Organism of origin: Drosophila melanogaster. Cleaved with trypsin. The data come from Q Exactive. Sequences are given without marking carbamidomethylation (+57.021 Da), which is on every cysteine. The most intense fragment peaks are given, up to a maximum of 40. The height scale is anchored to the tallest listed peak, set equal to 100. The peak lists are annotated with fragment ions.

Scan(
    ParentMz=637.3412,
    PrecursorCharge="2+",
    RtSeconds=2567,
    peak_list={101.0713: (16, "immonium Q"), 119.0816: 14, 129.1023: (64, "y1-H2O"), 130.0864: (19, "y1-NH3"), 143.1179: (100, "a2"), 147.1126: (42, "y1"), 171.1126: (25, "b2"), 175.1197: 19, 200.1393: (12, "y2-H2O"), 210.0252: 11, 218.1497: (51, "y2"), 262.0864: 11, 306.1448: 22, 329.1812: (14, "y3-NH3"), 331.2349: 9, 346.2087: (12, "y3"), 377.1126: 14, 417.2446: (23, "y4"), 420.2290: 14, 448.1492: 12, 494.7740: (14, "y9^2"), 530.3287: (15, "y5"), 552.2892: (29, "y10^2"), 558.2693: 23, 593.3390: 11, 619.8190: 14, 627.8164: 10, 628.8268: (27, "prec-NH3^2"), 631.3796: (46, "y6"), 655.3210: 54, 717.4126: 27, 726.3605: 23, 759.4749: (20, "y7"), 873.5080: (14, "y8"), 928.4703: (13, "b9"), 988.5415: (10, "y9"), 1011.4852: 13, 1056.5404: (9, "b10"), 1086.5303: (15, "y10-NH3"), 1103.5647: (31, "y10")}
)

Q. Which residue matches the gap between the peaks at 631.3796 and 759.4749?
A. Observed 128.0953, residue mass 128.0950, matched to lysine (K).

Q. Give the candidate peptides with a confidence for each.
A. GIDDNKTLAQAK
Confidence: confident
Not ruled out: nothing close

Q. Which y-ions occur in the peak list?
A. y1, y2, y3, y4, y5, y6, y7, y8, y9 and y10.

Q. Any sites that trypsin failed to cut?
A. 1 found, after K6.